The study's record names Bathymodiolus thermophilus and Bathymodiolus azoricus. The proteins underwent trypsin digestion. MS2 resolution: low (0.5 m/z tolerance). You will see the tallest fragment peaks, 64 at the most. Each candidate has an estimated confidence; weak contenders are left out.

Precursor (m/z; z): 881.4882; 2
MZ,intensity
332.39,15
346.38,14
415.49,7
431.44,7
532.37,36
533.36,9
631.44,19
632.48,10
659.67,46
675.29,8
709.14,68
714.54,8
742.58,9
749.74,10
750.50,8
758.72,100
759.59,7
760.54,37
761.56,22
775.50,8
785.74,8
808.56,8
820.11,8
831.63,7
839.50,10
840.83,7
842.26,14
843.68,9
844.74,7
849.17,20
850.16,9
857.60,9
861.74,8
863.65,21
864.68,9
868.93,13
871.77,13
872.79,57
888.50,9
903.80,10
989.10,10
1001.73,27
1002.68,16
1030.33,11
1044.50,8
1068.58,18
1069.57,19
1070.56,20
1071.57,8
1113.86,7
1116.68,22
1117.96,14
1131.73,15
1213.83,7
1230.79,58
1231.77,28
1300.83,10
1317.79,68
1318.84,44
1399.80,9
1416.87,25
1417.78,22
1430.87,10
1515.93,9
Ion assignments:
332.39 → y4
431.44 → y5
631.44 → y7
760.54 → y8
888.50 → y9
1001.73 → y10
1116.68 → y11
1230.79 → y12
1317.79 → y13
659.67 → y13^2
1416.87 → y14
709.14 → y14^2
1515.93 → y15
758.72 → y15^2
346.38 → b3
1002.68 → b9
1131.73 → b10
1430.87 → b13
1300.83 → y13-17
1399.80 → y14-17
857.60 → b8-17
1113.86 → b10-18
532.37 → y6 or b5
872.79 → p-18^2
632.48 → y7 iso1
1231.77 → y12 iso1
1318.84 → y13 iso1
1417.78 → y14 iso1
Assignment: FVVVSNDLKEVTVGGAK [almost certain]
Modified residues: none | Formula: C79H132N20O25 | Calculated monoisotopic mass: 1760.9672 Da | Mass error: -3.1 ppm | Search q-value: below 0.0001